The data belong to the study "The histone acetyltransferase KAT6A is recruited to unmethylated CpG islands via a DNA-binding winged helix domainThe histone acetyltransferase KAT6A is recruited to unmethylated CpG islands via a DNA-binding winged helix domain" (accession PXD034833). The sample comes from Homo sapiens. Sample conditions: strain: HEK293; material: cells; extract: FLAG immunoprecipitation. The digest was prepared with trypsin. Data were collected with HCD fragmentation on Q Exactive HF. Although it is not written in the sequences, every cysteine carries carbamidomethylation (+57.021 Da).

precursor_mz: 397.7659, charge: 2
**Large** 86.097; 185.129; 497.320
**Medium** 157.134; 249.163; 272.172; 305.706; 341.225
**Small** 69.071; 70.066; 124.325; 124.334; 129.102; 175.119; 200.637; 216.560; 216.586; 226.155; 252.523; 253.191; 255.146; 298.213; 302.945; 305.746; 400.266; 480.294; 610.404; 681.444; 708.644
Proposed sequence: IALPKPR - 0.99
Modifications: none | Molecular formula: C37H67N11O8 | Calculated mass: 793.5174 Da | Precursor error: -0.2 ppm | Explained intensity: 95% | Bonds covered: 6 of 6 | Protein's organism: Homo sapiens | Residues the ladder does not order: none
Peak labels: {"175.119": "y1", "272.172": "y2", "400.266": "y3", "497.320": "y4", "249.163": "y4^2", "610.404": "y5", "305.706": "y5^2", "681.444": "y6", "341.225": "y6^2", "185.129": "b2", "298.213": "b3", "255.146": "y2-17", "480.294": "y4-17", "157.134": "a2", "226.155": "internal PK", "70.066": "immonium P", "86.097": "immonium L/I"}